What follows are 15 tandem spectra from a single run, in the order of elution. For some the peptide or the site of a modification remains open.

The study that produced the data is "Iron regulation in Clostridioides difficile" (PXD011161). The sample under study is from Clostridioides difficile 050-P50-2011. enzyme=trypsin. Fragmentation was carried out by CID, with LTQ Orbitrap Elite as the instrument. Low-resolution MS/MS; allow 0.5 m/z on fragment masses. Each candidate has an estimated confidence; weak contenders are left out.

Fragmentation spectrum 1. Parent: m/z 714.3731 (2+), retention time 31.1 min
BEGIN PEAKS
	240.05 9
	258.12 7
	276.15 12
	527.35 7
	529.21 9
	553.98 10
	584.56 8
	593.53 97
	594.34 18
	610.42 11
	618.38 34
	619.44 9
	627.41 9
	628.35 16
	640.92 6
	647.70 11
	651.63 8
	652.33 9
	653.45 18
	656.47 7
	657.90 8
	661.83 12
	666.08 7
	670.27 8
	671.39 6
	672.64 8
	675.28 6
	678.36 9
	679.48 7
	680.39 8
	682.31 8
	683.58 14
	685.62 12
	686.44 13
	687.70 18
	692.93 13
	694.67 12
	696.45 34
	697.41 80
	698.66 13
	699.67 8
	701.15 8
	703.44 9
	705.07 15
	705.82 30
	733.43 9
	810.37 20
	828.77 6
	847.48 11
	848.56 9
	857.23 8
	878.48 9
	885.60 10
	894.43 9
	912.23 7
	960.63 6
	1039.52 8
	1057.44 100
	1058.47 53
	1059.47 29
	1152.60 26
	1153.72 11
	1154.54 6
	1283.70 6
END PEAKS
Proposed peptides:
1) IEKPINN[Deamidated]NLDEK (medium, 65%)
2) IEKPIN[Deamidated]NNLDEK (very low, 35%)
The doubt is over which residue is modified.
Fragment ions, taking the likeliest candidate: y9 1057.44 | y10(2+) 593.53 | y9+i 1058.47 | y5 618.38 | b10 1152.60 | b7 810.37 | y2 276.15 | b10+i 1153.72 | y7 847.48 | y9(2+) 529.21 | y5+i 619.44 | b6-NH3 678.36 | y6 733.43 | y11(2+) 657.90 | y9-H2O 1039.52 | y2-H2O 258.12 | y8 960.63

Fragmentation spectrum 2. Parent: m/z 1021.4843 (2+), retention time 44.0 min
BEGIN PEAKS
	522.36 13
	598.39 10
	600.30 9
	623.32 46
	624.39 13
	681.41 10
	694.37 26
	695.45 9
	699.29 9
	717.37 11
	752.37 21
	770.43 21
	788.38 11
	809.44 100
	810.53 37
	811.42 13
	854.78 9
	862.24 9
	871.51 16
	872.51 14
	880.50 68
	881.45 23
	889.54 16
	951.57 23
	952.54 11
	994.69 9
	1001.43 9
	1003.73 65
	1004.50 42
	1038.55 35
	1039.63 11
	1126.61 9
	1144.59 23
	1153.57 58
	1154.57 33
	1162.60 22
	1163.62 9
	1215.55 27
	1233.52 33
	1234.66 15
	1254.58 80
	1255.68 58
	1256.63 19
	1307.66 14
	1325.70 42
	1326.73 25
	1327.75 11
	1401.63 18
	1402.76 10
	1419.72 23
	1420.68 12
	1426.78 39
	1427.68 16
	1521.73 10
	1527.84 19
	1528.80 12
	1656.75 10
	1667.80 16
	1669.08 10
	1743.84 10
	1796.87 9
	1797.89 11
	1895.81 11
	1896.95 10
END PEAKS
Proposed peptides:
1) AGAVSETTATDSAAN[Deamidated]ATFEVK (fairly high, 95%)
Fragment ions: y7 809.44 | y12 1254.58 | y8 880.50 | y11 1153.57 | y12+i 1255.68 | y5 623.32 | y13 1325.70 | y14 1426.78 | y7+i 810.53 | y10 1038.55 | y11+i 1154.57 | b14 1233.52 | b14-H2O 1215.55 | y6 694.37 | y13+i 1326.73 | y9 951.57 | b13-H2O 1144.59 | y8+i 881.45 | b16 1419.72 | b13 1162.60 | b9-H2O 770.43 | y15 1527.84 | b16-H2O 1401.63 | b10-H2O 871.51 | b18 1667.80 | y14+i 1427.68 | b10 889.54 | b14+i 1234.66 | y13-H2O 1307.66 | y4 522.36 | y5+i 624.39 | y15+i 1528.80 | b16+i 1420.68 | b8 717.37 | y10+i 1039.63 | b20 1895.81 | b9 788.38 | y9+i 952.54 | b19+i 1797.89 | y17 1743.84 | b7-H2O 598.39 | b16-H2O+i 1402.76 | y16 1656.75 | b19 1796.87 | b8-H2O 699.29 | y6+i 695.45 | b13+i 1163.62

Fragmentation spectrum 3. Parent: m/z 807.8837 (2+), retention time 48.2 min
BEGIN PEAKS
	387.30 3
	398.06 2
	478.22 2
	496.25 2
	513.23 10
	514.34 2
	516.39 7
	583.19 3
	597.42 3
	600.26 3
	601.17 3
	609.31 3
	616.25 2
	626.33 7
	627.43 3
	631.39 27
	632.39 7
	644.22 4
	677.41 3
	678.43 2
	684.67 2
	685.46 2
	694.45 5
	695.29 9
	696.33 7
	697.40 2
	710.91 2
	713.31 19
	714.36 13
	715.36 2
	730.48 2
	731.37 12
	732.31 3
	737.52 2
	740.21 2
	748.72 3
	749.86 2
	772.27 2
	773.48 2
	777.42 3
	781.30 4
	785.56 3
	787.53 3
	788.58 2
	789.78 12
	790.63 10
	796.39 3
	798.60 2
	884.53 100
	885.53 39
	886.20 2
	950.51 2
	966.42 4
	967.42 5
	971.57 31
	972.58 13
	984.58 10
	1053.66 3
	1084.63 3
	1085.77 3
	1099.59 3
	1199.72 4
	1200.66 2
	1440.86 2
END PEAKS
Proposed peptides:
1) ENGDDLSPGVN[Deamidated]ELVR (high, 99%)
From protein: DNA-directed RNA polymerase subunit beta (rpoB, Q18CF1)
Fragment ions: y8 884.53 | y9 971.57 | y5 631.39 | b7-H2O 713.31 | y9+i 972.58 | b7 731.37 | b10 984.58 | b5-H2O 513.23 | b6-H2O 626.33 | y5+i 632.39 | y4 516.39 | b10-NH3 967.42 | b6 644.22 | b10-H2O 966.42 | y11 1199.72 | y3 387.30 | y10 1084.63 | b7+i 732.31 | y7 787.53 | b11 1099.59 | y6 730.48

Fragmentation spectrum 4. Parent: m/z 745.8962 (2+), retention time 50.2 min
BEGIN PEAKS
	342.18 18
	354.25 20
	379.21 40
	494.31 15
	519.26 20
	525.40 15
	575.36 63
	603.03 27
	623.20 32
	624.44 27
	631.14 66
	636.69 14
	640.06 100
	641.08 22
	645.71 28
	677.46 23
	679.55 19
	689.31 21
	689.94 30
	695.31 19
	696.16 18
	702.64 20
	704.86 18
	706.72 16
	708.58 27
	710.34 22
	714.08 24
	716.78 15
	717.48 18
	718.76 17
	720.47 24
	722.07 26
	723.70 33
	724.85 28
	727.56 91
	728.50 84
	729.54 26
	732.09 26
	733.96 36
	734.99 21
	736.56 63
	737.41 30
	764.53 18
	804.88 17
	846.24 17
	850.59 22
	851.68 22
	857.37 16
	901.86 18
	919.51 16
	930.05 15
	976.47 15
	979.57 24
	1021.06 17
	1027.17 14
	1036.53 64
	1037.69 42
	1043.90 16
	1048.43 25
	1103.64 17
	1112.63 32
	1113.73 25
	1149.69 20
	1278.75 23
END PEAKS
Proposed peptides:
1) LVEIGEVKEN[Deamidated]GFR (high, 99%)
Fragment ions: y11(2+) 640.06 | y9 1036.53 | y10(2+) 575.36 | precursor-H2O(2+) 736.56 | y9+i 1037.69 | y3 379.21 | b10 1112.63 | y5 623.20 | b10+i 1113.73 | y8 or b9-H2O 979.57 | y11 1278.75 | y7 or b8-H2O 850.59 | y10 1149.69 | b3 342.18 | y4 or b5-H2O 494.31

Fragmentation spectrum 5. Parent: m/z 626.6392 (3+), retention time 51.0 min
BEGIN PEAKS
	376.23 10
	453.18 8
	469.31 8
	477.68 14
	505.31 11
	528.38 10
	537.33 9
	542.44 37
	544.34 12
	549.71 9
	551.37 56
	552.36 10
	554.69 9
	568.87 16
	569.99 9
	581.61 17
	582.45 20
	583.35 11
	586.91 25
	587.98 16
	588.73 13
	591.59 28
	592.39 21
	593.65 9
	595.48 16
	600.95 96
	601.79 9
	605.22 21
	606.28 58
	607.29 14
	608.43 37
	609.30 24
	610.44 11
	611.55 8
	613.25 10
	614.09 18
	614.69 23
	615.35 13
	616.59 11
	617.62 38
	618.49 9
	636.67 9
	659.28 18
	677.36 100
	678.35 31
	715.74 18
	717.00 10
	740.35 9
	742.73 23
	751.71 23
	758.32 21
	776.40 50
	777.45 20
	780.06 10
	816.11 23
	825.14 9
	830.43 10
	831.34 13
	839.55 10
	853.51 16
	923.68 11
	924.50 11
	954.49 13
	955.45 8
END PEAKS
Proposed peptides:
1) DM[Oxidation]KELGYTFVATEGTAK selected as M+1 (high, 99%)
Fragment ions: y7 677.36 | b10(2+) 600.95 | y6 606.28 | b9(2+) 551.37 | y8 776.40 | b9-H2O(2+) 542.44 | y7+i 678.35 | y8+i 777.45 | b7 853.51 | y6+i 607.29 | b8(2+) 477.68 | b8 954.49 | y5 505.31 | b14(2+) 780.06 | b15(2+) 830.43 | y4 376.23 | b8+i 955.45

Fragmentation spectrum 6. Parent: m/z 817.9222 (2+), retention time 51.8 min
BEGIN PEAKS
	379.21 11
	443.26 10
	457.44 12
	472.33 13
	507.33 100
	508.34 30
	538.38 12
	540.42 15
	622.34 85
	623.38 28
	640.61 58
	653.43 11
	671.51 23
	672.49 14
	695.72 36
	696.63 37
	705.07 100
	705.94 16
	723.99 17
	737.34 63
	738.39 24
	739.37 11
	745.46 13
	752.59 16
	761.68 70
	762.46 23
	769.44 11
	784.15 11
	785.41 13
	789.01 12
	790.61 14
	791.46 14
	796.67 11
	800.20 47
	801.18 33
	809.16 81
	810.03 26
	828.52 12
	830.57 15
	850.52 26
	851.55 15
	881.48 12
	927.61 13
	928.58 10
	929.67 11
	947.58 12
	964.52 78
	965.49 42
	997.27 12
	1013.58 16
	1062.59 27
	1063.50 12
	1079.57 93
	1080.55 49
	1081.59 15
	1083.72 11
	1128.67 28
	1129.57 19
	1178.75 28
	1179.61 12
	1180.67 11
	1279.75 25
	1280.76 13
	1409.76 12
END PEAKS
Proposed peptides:
1) ILETVDNLN[Deamidated]DKGFR (high, 99%)
Fragment ions: y4 507.33 | y12(2+) 705.07 | y9 1079.57 | y5 622.34 | precursor-H2O(2+) 809.16 | y8 964.52 | y13(2+) 761.68 | y6 737.34 | y11(2+) 640.61 | y9+i 1080.55 | y8+i 965.49 | y4+i 508.34 | y5+i 623.38 | b10 1128.67 | y10 1178.75 | y9-NH3 1062.59 | y7 850.52 | y11 1279.75 | y6+i 738.39 | b6 671.51 | b10+i 1129.57 | b9 1013.58 | y7+i 851.55 | y9(2+) 540.42 | y11+i 1280.76 | b7 785.41 | y8-NH3 947.58 | b5-H2O 538.38 | y10+i 1179.61 | b8-NH3 881.48 | b4 457.44 | y9-NH3+i 1063.50 | b6-H2O 653.43 | y3 379.21

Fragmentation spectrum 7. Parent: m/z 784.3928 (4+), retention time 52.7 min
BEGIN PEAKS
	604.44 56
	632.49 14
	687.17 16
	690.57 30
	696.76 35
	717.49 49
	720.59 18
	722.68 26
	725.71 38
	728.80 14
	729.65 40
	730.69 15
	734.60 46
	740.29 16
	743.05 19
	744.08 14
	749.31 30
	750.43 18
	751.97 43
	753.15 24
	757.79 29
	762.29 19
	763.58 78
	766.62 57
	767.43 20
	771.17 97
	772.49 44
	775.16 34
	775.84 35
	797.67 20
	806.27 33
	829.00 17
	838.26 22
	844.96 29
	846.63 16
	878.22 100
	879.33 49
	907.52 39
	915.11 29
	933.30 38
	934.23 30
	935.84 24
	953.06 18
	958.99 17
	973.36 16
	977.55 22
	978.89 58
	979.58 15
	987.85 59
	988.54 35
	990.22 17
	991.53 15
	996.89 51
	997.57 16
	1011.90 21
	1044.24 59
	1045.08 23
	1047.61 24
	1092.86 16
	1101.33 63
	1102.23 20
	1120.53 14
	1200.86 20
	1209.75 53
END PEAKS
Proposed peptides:
1) LSTLNANKENM[Oxidation]NIRDENINSEITELNK selected as M+1 (medium, 80%)
Fragment ions: b20(3+) 763.58 | b19(2+) 1101.33 | b17(2+) 987.85 | b18(2+) 1044.24 | y5 604.44 | b26(3+) 996.89 | y6 717.49 | b19(3+) 734.60 | y8 933.30 | y9 1047.61 | y14(2+) 838.26 | y7 846.63

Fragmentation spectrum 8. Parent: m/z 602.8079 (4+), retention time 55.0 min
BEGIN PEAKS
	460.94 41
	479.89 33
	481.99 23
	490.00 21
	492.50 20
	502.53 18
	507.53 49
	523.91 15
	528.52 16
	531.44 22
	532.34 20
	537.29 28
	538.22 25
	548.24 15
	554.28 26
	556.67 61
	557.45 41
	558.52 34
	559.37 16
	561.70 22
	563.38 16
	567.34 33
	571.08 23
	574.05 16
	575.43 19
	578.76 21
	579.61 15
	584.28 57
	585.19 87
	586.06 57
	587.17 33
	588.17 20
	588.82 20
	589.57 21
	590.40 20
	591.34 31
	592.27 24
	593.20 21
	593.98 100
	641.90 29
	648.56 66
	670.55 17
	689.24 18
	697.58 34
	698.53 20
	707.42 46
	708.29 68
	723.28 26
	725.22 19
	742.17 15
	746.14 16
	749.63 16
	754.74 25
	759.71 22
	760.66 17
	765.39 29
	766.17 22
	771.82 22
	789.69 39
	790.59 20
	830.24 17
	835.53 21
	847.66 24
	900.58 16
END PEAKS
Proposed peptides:
1) TNVNKDDILVTSGSQQGLDFAGK selected as M+1 (medium, 70%)
Fragment ions: y13(2+) 648.56 | b9(2+) 507.53 | y7 707.42 | y5 537.29 | y11(2+) 554.28 | y8 835.53 | b8 900.58

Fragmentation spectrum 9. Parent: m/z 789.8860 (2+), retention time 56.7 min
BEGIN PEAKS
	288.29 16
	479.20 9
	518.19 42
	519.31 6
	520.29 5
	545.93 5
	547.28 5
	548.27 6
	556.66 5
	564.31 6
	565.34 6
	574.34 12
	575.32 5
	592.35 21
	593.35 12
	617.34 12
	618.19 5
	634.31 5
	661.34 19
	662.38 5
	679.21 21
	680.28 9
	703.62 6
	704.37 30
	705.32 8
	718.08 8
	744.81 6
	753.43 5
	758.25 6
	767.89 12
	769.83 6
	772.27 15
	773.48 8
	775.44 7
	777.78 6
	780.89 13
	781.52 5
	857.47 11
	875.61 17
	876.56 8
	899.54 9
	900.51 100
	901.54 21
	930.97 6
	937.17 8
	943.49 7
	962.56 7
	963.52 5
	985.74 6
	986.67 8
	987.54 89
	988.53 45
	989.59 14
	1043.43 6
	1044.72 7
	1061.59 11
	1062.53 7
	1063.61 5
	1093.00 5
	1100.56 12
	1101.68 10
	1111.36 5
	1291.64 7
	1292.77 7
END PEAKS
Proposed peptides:
1) FTDDISPVSVN[Deamidated]DIR (fairly high, 95%)
Fragment ions: y8 900.51 | y9 987.54 | y9+i 988.53 | y4 518.19 | y6 704.37 | b5 592.35 | b6 679.21 | y8+i 901.54 | b6-H2O 661.34 | b8 875.61 | y2 288.29 | precursor-H2O(2+) 780.89 | y5 617.34 | y10 1100.56 | b5-H2O 574.34 | b8-H2O 857.47 | b10 1061.59 | y10+i 1101.68 | b6+i 680.28 | b4 479.20 | b8+i 876.56 | y6+i 705.32 | b10+i 1062.53 | b12+i 1292.77 | b12 1291.64 | b9 962.56 | b7-H2O 758.25 | a5 564.31 | y4+i 519.31 | b10-H2O 1043.43 | b6-H2O+i 662.38 | y5+i 618.19 | b5-H2O+i 575.32 | b9+i 963.52

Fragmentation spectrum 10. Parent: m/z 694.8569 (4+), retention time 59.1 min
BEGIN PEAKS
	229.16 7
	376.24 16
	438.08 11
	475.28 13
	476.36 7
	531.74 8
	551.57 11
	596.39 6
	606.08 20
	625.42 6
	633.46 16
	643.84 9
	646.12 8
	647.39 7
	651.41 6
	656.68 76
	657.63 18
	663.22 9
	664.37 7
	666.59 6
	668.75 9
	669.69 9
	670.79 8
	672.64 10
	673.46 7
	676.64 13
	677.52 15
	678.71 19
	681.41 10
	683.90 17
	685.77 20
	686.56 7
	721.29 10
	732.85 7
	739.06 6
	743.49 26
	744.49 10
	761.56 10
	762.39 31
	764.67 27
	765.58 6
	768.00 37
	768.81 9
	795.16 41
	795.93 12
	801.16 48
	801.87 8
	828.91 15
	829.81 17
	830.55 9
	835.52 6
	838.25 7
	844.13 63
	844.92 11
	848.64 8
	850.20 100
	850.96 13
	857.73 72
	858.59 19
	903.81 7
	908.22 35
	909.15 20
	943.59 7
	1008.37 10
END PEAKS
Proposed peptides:
1) DLFVSQASLTGESEPIEKTPNVSAQK selected as M+1 (fairly high, 95%)
Fragment ions: y24(3+) 850.20 | y12(2+) 656.68 | y16(2+) 857.73 | y23(3+) 801.16 | y22(3+) 768.00 | y17(2+) 908.22 | y14(2+) 764.67 | y7 743.49 | b3 376.24 | y15(2+) or b16-H2O(2+) 828.91 | b4 475.28 | y10(2+) 551.57 | y7+i 744.49 | b7 761.56 | y19(3+) 672.64 | y19(2+) or b19-H2O(2+) 1008.37 | y13(2+) 721.29 | b13(2+) 668.75 | b9-H2O 943.59 | b16(2+) 838.25 | b2 229.16

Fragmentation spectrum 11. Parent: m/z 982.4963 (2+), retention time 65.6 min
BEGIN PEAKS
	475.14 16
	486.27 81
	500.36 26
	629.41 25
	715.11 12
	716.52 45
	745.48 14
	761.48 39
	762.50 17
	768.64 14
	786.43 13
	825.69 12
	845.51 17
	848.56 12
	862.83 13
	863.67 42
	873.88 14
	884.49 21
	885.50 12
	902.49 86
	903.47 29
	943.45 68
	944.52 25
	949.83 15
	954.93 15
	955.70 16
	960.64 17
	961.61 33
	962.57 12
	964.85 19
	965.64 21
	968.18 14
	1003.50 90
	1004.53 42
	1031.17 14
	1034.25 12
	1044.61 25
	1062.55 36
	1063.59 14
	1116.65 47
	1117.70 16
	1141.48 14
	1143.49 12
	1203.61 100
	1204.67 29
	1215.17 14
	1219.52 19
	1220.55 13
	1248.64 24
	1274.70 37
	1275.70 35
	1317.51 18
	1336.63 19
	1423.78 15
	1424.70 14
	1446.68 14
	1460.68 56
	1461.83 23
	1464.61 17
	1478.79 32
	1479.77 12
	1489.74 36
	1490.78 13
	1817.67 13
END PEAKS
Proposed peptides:
1) DLFVSQASLTGESE[Methyl]PIEK (medium, 80%)
2) DLFVSQASLTGESEPIE[Methyl]K (very low, 10%)
The doubt is over which residue is modified.
Fragment ions, taking the likeliest candidate: y11 1203.61 | y9 1003.50 | y8 902.49 | y4 486.27 | b9-H2O 943.45 | b14-H2O 1460.68 | y10 1116.65 | y6 716.52 | y9+i 1004.53 | b7 761.48 | y12 1274.70 | b10 1062.55 | y14 1489.74 | y12+i 1275.70 | b9 961.61 | b14 1478.79 | y8+i 903.47 | y11+i 1204.67 | y5 629.41 | b10-H2O 1044.61 | b12 1248.64 | b14-H2O+i 1461.83 | y8-H2O 884.49 | y7 845.51 | b7+i 762.50 | y10+i 1117.70 | b10+i 1063.59 | y14(2+) 745.48 | y14+i 1490.78 | b14+i 1479.77 | b8 848.56 | b9+i 962.57

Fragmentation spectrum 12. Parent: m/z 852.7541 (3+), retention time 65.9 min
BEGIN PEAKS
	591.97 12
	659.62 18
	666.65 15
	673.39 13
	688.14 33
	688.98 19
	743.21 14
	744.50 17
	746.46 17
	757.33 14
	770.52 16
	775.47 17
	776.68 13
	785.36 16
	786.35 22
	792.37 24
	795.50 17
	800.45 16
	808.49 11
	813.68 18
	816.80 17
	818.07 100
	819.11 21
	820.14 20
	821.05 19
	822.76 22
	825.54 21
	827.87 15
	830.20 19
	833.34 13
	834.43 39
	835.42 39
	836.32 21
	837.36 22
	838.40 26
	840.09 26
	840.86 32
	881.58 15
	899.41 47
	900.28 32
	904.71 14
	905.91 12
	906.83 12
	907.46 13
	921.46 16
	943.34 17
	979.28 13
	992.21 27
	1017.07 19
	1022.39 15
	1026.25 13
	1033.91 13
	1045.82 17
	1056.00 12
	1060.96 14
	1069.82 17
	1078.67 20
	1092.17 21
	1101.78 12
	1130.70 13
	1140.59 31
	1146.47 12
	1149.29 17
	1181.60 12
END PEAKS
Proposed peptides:
1) SEDLQNAYFIGGPQM[Oxidation]ISTNVINK selected as M+1 (medium, 70%)
Fragment ions: y15(2+) 818.07 | y16(2+) 899.41 | b15(2+) 834.43 | y18(2+) 992.21 | y12(2+) 659.62 | y14(2+) 744.50 | y7 775.47 | b8 921.46 | b10 1181.60 | y19(2+) 1056.00

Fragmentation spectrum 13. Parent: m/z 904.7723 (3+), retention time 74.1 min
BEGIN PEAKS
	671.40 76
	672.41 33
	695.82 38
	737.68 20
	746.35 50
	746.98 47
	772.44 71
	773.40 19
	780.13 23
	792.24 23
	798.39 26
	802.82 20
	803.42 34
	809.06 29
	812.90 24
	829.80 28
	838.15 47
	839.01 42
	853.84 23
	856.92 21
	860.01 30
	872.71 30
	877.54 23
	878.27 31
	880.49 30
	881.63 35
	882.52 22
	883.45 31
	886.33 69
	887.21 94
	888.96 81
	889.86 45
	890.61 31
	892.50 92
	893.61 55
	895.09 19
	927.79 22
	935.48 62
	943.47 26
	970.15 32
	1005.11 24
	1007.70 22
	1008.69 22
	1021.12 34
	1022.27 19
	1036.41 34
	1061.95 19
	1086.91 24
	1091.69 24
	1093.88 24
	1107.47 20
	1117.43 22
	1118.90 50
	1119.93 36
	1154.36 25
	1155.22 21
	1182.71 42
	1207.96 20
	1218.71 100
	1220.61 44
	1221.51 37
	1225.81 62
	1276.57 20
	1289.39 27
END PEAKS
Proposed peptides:
1) WSTADTFNLAIGQGENAYTPAQISR selected as M+1 (fairly high, 90%)
Fragment ions: b17(2+) 888.96 | y6 671.40 | y7 772.44 | y8 935.48 | b23(2+) 1225.81 | y14(2+) 746.35 | b11 1220.61 | b11+i 1221.51 | b19(2+) 1021.12 | b9 1036.41 | y6+i 672.41 | y15(2+) 802.82 | b10 1107.47 | y7+i 773.40 | y17(2+) 895.09

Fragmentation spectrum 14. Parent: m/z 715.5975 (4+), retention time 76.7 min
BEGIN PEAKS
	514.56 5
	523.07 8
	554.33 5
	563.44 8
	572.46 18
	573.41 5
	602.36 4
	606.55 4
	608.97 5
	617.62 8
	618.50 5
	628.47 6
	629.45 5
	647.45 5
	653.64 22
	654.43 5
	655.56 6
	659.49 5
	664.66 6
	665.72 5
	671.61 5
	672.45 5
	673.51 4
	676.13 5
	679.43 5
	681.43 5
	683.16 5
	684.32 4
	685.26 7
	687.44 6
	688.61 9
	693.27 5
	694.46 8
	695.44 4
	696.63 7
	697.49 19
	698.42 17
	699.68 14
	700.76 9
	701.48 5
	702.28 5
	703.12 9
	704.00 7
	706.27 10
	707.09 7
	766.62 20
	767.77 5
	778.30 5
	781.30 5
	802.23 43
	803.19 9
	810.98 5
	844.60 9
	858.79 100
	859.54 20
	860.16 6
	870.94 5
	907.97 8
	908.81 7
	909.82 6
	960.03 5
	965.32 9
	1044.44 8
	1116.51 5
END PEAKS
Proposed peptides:
1) M[Oxidation]TYSETSNNVLALLAQTFDDKTHSR selected as M+1 (fairly high, 85%)
Fragment ions: y15(2+) 858.79 | y14(2+) 802.23 | y11(2+) 653.64 | y13(2+) 766.62 | y17(2+) 965.32 | y16(2+) 907.97 | b9 1044.44

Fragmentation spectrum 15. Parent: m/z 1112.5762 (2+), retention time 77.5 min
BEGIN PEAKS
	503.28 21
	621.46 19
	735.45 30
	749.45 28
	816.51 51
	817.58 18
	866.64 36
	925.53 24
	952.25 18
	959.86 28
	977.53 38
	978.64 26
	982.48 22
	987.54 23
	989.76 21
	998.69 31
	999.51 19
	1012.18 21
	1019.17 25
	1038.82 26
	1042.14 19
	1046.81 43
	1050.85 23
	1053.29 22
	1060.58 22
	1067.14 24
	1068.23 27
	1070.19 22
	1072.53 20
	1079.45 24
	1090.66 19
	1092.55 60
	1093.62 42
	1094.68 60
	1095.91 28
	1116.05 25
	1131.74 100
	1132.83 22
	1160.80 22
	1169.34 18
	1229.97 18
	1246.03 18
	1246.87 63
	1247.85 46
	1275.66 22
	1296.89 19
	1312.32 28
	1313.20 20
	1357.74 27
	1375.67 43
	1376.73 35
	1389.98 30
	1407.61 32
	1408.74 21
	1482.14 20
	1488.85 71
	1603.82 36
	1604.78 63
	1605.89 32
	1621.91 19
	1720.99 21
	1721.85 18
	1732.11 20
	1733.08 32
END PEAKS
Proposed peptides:
1) NLTYKDIEDSIDTIVNEIK selected as M+1 (high, 99%)
Fragment ions: y10 1131.74 | y13 1488.85 | y11 1246.87 | b14-NH3 1604.78 | b9 1092.55 | y7 816.51 | y11+i 1247.85 | y12 1375.67 | b9+i 1093.62 | b8 977.53 | y15(2+) 866.64 | y14 1603.82 | y12+i 1376.73 | b12 1407.61 | b14-NH3+i 1605.89 | y17(2+) 998.69 | b6 735.45 | y12-H2O 1357.74 | b8+i 978.64 | b17(2+) 982.48 | y10+i 1132.83 | b11-NH3 1275.66 | b15 1720.99 | y4 503.28 | b12+i 1408.74 | b14 1621.91 | y7+i 817.58 | b15+i 1721.85